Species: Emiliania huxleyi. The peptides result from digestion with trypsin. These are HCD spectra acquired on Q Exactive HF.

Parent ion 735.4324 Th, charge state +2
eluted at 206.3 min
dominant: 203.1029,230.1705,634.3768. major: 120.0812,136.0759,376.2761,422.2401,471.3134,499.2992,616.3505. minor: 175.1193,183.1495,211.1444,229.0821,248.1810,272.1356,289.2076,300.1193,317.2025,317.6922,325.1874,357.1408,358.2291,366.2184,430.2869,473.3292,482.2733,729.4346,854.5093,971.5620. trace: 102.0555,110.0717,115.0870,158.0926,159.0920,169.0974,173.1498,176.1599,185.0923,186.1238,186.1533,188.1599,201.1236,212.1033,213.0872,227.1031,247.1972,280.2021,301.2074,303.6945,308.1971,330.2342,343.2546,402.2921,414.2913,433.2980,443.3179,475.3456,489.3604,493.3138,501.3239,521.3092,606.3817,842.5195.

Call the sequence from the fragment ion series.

The neutral mass calculated from the precursor m/z 735.4324 and charge 2+ is 1468.850 Da.

Reading from the C-terminal end, the y series starts at water plus a proton (19.018):
y1 175.1193: +156.1015 = R
y? 499.2992: +324.1799 = a stretch of undetermined residues
y? 854.5093: +355.2101 = a stretch of undetermined residues
Subtracting the last y ion from MH+: 615.35 = a stretch of undetermined residues

b series, N-terminal end first, starting from the mass of a proton (1.007):
b1 317.2025: +316.1952 = S with the terminal +229.16
b2 430.2869: +113.0844 = L/I
b3 501.3239: +71.0370 = A
b4 616.3505: +115.0266 = D
b5 729.4346: +113.0841 = L/I
b6 842.5195: +113.0849 = L/I
b7 971.5620: +129.0425 = E

Together the steps give [TMT6plex]-SLADLLE<gap 324.1799>R, with each open stretch written as its mass. Each L may be isoleucine.

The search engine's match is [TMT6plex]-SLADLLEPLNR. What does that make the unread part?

- PLN: calculated 324.180, observed 324.1799
Peptide mass: 1468.845 Da (calculated).

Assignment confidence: confident
Peak assignments:
Imm-E	102.0555
y1-NH3	158.0926
y1	175.1193
tag ion	230.1705
y2-NH3	272.1356
a1	289.2076
b1	317.2025
PLN internal	325.1874
a2	402.2921
b2	430.2869
a3	473.3292
y4-NH3	482.2733
y4	499.2992
b3	501.3239
b4	616.3505
b5	729.4346
b6	842.5195
y7	854.5093
b7	971.5620